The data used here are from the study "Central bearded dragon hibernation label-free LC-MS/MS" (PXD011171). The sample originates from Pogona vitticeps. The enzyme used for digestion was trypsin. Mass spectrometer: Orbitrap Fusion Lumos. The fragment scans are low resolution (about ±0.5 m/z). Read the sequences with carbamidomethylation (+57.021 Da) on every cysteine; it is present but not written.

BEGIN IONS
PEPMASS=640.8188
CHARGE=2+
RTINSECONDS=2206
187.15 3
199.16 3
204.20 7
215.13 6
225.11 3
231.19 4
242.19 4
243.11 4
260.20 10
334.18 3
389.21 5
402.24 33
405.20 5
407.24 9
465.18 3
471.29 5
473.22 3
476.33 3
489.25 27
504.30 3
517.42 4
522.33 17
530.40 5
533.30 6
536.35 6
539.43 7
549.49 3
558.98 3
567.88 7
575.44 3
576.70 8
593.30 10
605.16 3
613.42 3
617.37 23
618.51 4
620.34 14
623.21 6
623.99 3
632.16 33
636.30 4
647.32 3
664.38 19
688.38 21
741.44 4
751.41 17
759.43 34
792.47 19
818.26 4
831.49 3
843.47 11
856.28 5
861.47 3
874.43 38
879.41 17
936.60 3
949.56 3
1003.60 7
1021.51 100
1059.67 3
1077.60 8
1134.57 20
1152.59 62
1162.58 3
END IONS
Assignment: KMFDAAKSPTGQ (0.99)
Matched intensity: 78%; Bonds covered: 10 of 11
Ion assignments: 204.20 (y2), 402.24 (y4), 489.25 (y5), 617.37 (y6), 688.38 (y7), 759.43 (y8), 874.43 (y9), 1021.51 (y10), 1152.59 (y11), 576.70 (y11++), 260.20 (b2), 407.24 (b3), 522.33 (b4), 593.30 (b5), 664.38 (b6), 792.47 (b7), 879.41 (b8), 1077.60 (b10), 1134.57 (b11), 187.15 (y2-NH3), 471.29 (y5-H2O), 741.44 (y8-H2O), 1003.60 (y10-H2O), 242.19 (b2-H2O), 389.21 (b3-H2O), 504.30 (b4-H2O), 575.44 (b5-H2O), 647.32 (b6-NH3), 861.47 (b8-H2O), 1059.67 (b10-H2O), 632.16 (p-H2O++), 618.51 (y6 isotope)